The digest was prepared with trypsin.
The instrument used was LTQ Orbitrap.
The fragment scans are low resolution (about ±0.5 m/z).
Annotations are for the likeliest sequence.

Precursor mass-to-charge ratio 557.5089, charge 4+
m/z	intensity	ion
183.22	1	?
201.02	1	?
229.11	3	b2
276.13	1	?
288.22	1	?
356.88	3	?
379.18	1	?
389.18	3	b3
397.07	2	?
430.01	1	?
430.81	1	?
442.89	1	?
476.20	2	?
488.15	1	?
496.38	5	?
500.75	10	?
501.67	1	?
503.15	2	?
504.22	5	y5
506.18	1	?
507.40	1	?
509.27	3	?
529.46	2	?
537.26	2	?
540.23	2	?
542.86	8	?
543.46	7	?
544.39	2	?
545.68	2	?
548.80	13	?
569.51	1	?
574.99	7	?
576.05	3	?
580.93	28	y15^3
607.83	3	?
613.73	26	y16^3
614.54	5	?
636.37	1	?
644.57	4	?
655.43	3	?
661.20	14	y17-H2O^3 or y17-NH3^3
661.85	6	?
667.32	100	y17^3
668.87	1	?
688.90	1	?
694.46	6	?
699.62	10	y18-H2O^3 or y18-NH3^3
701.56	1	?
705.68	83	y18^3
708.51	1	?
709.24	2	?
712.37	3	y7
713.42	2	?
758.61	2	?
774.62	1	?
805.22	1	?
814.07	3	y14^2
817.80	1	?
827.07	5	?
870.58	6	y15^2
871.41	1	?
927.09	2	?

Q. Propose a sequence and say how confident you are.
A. IDC[Carbamidomethyl]VLTTHHHWDHAGGNEK [firm, 99%]